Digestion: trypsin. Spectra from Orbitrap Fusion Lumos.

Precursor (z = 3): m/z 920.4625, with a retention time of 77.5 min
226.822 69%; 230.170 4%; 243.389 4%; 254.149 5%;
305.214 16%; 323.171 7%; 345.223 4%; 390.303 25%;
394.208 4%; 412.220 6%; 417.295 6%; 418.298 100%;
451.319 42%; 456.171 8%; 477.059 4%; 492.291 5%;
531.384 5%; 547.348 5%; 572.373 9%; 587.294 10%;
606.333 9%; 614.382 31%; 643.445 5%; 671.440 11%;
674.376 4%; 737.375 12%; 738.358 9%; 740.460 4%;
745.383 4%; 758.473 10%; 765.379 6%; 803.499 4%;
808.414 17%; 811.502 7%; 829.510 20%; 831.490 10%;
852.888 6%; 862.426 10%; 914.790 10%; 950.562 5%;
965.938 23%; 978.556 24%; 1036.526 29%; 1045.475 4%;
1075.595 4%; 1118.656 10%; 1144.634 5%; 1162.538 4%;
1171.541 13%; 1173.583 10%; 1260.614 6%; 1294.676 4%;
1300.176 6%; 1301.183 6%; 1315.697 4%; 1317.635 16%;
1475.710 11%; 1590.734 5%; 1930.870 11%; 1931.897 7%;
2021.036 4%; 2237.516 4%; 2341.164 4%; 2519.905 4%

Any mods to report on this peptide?
Yes, specifically a TMTpro tag on the N-terminus and deamidation on N10.

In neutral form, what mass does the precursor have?
2758.366 Da = 3 × (m/z − 1.00728).

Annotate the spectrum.
y3 = 345.223; y4 = 492.291; y5 = 606.333; y6 = 737.375; y7 = 808.414; y9 = 1036.526; y10 = 1173.583; y10(2+) = 587.294; y11 = 1260.614; y12 = 1317.635; y14 = 1475.710; y14(2+) = 738.358; y15 = 1590.734; y16(2+) = 852.888; y18 = 1930.870; y18(2+) = 965.938; y23(2+) = 1171.541; b1 = 418.298; b3 = 572.373; b4 = 671.440; b5 = 758.473; b6 = 829.510; b15(2+) = 862.426; y23-H2O(2+) = 1162.538; b5-H2O = 740.460; b6-H2O = 811.502; a1 = 390.303; a4 = 643.445; parent-NH3(3+) = 914.790; int(PGV) = 254.149; int(PGVSA) = 412.220; int(PENN[Deamidated]) = 456.171; tag ion = 305.214

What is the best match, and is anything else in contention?
[TMTpro]-IPGVSAPENN[Deamidated]GTGSHDLAMNFGIR
Conf.: 98%
Next best: n/a

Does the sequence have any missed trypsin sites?
No.

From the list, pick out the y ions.
y3, y4, y5, y6, y7, y9, y10, y11, y12, y14, y15, y16, y18 and y23.

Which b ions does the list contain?
b1, b3, b4, b5, b6 and b15.